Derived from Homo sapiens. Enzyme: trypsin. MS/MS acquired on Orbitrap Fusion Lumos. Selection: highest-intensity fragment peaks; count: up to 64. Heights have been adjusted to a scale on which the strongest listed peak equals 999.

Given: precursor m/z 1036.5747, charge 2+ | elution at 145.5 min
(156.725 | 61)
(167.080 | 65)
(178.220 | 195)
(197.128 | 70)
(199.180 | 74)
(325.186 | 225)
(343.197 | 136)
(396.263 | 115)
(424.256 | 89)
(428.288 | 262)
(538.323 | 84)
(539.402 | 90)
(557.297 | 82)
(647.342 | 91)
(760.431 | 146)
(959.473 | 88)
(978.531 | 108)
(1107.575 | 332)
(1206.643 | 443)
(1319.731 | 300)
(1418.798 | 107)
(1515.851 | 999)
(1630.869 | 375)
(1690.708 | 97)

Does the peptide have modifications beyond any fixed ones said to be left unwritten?
No, none to report.

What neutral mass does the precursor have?
M = (m/z − 1.00728) × 2 = 2071.135 Da.

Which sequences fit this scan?
- AGLTVDPVIVEAFLASLSNR [99%]

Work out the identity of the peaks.
internal PV	197.13
b4-H2O+	325.19
b4+	343.20
b5-H2O+	424.26
internal PVIVE	538.32
b6+	557.30
y6+	647.34
y7+	760.43
y9+	978.53
y10+	1107.58
y11+	1206.64
y12+	1319.73
y13+	1418.80
y14+	1515.85
y15+	1630.87

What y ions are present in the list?
y6, y7, y9, y10, y11, y12, y13, y14 and y15.

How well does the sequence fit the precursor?
The expected m/z is 1036.5730, making the error +1.7 ppm.